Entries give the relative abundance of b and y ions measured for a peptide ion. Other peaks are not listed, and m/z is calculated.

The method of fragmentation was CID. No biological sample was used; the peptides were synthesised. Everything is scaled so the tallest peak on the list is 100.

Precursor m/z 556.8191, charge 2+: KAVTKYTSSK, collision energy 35
492.772 Th / 100 = y9++
984.536 Th / 50 = y9
913.499 Th / 33 = y8
814.430 Th / 26 = y7
457.253 Th / 18 = y8++
585.288 Th / 18 = y5
966.525 Th / 17 = b9
528.350 Th / 17 = b5
713.383 Th / 11 = y6
422.225 Th / 10 = y4
483.766 Th / 10 = b9++
400.255 Th / 5 = b4
691.414 Th / 5 = b6
407.719 Th / 5 = y7++
792.461 Th / 5 = b7
299.208 Th / 4 = b3
234.145 Th / 4 = y2
879.493 Th / 4 = b8
321.177 Th / 3 = y3
200.139 Th / 3 = b2
440.250 Th / 2 = b8++
357.195 Th / 1 = y6++
346.211 Th / 1 = b6++
293.148 Th / 1 = y5++

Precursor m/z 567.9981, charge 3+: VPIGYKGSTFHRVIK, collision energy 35
753.433 Th / 100 = y13++
696.891 Th / 95 = y12++
801.959 Th / 50 = y14++
802.446 Th / 50 = b8
778.441 Th / 33 = b14++
525.785 Th / 20 = b10++
721.899 Th / 11 = b13++
522.801 Th / 11 = y9++
652.425 Th / 6 = y5
672.365 Th / 6 = b12++
668.380 Th / 6 = y11++
197.128 Th / 5 = b2
515.366 Th / 5 = y4
450.774 Th / 5 = y7++
799.494 Th / 5 = y6
658.392 Th / 4 = b6
586.849 Th / 4 = y10++
452.250 Th / 3 = b9++
530.297 Th / 3 = b5
260.197 Th / 3 = y2
494.290 Th / 2 = y8++
400.250 Th / 2 = y6++
310.213 Th / 2 = b3
715.414 Th / 2 = b7
326.716 Th / 2 = y5++
594.314 Th / 2 = b11++
900.541 Th / 2 = y7
367.234 Th / 2 = b4
1044.595 Th / 1 = y9
359.265 Th / 1 = y3
903.493 Th / 1 = b9
358.211 Th / 1 = b7++
1050.562 Th / 1 = b10
258.187 Th / 1 = y4++
987.573 Th / 1 = y8
180.136 Th / 1 = y3++

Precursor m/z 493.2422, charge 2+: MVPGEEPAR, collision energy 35
378.188 Th / 100 = y7++
755.368 Th / 23 = y7
231.116 Th / 7 = b2
472.251 Th / 1 = y4
658.315 Th / 1 = y6
343.209 Th / 1 = y3
427.722 Th / 1 = y8++
514.233 Th / 1 = b5
175.119 Th / 1 = y1
329.661 Th / 1 = y6++
328.169 Th / 1 = b3
643.276 Th / 1 = b6
601.294 Th / 1 = y5
246.156 Th / 1 = y2
740.328 Th / 1 = b7
854.437 Th / 1 = y8
385.190 Th / 1 = b4
811.365 Th / 1 = b8
301.151 Th / 1 = y5++

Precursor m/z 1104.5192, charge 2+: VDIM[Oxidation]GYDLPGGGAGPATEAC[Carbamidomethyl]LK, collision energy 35
1285.620 Th / 100 = y14
923.418 Th / 28 = b8
946.466 Th / 16 = y9
1398.705 Th / 14 = y15
1513.732 Th / 13 = y16
810.334 Th / 12 = b7
997.471 Th / 11 = y20++
1074.525 Th / 10 = y11
1262.572 Th / 10 = b13
889.445 Th / 10 = y8
792.392 Th / 9 = y7
1077.492 Th / 8 = b10
721.355 Th / 6 = y6
695.307 Th / 6 = b6
1131.546 Th / 6 = y12
1017.503 Th / 5 = y10
940.930 Th / 5 = y19++
1054.985 Th / 5 = y21++
1188.568 Th / 5 = y13
1020.471 Th / 3 = b9
1319.594 Th / 3 = b14
1733.816 Th / 3 = y18
1717.774 Th / 3 = b18
620.307 Th / 3 = y5
1487.683 Th / 3 = b16
1134.514 Th / 2 = b11
867.412 Th / 2 = y18++
1588.731 Th / 2 = b17
491.265 Th / 2 = y4
1676.795 Th / 2 = y17
420.228 Th / 2 = y3
1191.535 Th / 2 = b12
475.222 Th / 2 = b4
757.369 Th / 2 = y16++
643.314 Th / 1 = y14++
1788.811 Th / 1 = b19
566.277 Th / 1 = y12++
1948.842 Th / 1 = b20
532.244 Th / 1 = b5
328.187 Th / 1 = b3
1416.646 Th / 1 = b15

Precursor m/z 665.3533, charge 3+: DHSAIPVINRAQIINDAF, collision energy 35
914.987 Th / 100 = b17++
764.933 Th / 84 = b14++
708.391 Th / 58 = b13++
879.468 Th / 43 = b16++
821.955 Th / 20 = b15++
651.849 Th / 12 = b12++
587.820 Th / 11 = b11++
579.277 Th / 11 = y5
466.193 Th / 9 = y4
692.361 Th / 7 = y6
552.301 Th / 6 = b10++
581.304 Th / 5 = y10++
891.457 Th / 2 = y8
524.246 Th / 2 = b5
524.283 Th / 2 = y9++
820.420 Th / 2 = y7
237.123 Th / 2 = y2
637.846 Th / 2 = y11++
352.150 Th / 2 = y3
720.367 Th / 1 = b7
417.229 Th / 1 = b8++
621.299 Th / 1 = b6
833.452 Th / 1 = b8
792.449 Th / 1 = y14++
871.483 Th / 1 = y16++
735.907 Th / 1 = y13++
253.093 Th / 1 = b2
311.153 Th / 1 = b6++
360.687 Th / 1 = b7++
411.162 Th / 1 = b4
474.251 Th / 1 = b9++
340.125 Th / 1 = b3
1161.601 Th / 1 = y10
947.495 Th / 1 = b9
1047.558 Th / 1 = y9
1174.633 Th / 1 = b11
1274.685 Th / 1 = y11
1415.775 Th / 1 = b13

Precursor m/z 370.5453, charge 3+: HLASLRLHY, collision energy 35
464.777 Th / 100 = b8++
486.785 Th / 46 = y8++
430.243 Th / 42 = y7++
182.081 Th / 39 = y1
251.150 Th / 33 = b2
396.248 Th / 16 = b7++
339.706 Th / 15 = b6++
678.405 Th / 15 = b6
791.489 Th / 5 = b7
319.140 Th / 5 = y2
394.724 Th / 4 = y6++
432.224 Th / 3 = y3
351.208 Th / 3 = y5++
322.187 Th / 2 = b3
788.441 Th / 2 = y6
409.219 Th / 2 = b4
205.113 Th / 1 = b4++
588.325 Th / 1 = y4
522.303 Th / 1 = b5
701.409 Th / 1 = y5
859.478 Th / 1 = y7
160.074 Th / 1 = y2++

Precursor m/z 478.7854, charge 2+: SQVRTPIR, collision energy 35
782.452 Th / 100 = b7
175.119 Th / 50 = y1
216.098 Th / 28 = b2
385.256 Th / 22 = y3
486.303 Th / 20 = y4
471.267 Th / 17 = b4
572.315 Th / 11 = b5
371.240 Th / 8 = y6++
435.269 Th / 6 = y7++
315.166 Th / 5 = b3
335.188 Th / 5 = b6++
321.706 Th / 5 = y5++
741.473 Th / 3 = y6
669.368 Th / 1 = b6
391.730 Th / 1 = b7++
288.203 Th / 1 = y2
642.405 Th / 1 = y5
286.661 Th / 1 = b5++
236.137 Th / 1 = b4++

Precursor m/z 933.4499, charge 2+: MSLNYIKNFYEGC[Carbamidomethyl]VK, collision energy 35
1144.546 Th / 100 = y9
1016.451 Th / 97 = y8
1257.630 Th / 61 = y10
902.408 Th / 37 = y7
755.339 Th / 31 = y6
463.233 Th / 27 = y4
824.414 Th / 23 = y13++
592.276 Th / 23 = y5
767.872 Th / 22 = y12++
1420.693 Th / 20 = y11
1403.666 Th / 15 = b11
609.270 Th / 15 = b5
1111.560 Th / 15 = b9
722.354 Th / 12 = b6
1274.624 Th / 10 = b10
867.930 Th / 9 = y14++
556.284 Th / 8 = b9++
964.492 Th / 7 = b8
1534.736 Th / 7 = y12
446.207 Th / 5 = b4
1719.787 Th / 5 = b14
710.850 Th / 5 = y11++
1620.719 Th / 4 = b13
850.449 Th / 4 = b7
629.318 Th / 4 = y10++
702.337 Th / 4 = b11++
1460.688 Th / 3 = b12
406.212 Th / 3 = y3
860.397 Th / 2 = b14++
810.863 Th / 2 = b13++
730.848 Th / 2 = b12++
572.776 Th / 2 = y9++
425.728 Th / 2 = b7++
332.164 Th / 1 = b3
1647.820 Th / 1 = y13
637.816 Th / 1 = b10++
1734.852 Th / 1 = y14